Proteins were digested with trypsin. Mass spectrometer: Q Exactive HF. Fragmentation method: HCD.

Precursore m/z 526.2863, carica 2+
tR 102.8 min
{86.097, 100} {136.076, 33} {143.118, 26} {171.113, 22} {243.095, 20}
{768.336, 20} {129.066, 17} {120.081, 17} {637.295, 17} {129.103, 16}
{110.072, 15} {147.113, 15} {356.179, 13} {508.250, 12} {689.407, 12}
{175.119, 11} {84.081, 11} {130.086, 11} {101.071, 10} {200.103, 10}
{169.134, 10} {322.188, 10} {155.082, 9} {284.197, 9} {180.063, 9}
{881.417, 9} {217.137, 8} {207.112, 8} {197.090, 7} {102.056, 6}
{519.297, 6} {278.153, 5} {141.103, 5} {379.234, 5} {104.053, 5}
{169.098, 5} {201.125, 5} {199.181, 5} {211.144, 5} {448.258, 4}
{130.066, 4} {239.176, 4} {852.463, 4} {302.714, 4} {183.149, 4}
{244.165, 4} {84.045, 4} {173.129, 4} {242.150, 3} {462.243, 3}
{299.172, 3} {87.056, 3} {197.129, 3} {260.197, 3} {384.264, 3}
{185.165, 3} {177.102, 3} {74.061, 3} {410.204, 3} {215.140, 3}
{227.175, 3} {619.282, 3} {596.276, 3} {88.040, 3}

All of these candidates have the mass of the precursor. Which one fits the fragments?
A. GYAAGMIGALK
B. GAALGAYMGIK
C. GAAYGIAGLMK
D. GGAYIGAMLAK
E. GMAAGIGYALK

GAAYGIAGLMK, labeled C.

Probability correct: 99%
Matched peaks: y1 = 147.11, y2 = 278.15, y4 = 448.26, y5 = 519.30, y7 = 689.41, y8 = 852.46, b2 = 129.07, b3 = 200.10, y1-18 = 129.10, y1-17 = 130.09, a2 = 101.07, int GIA = 242.15, int GIAG = 299.17, imm. K-17 = 84.08, imm. L/I = 86.10, imm. M = 104.05, imm. Y = 136.08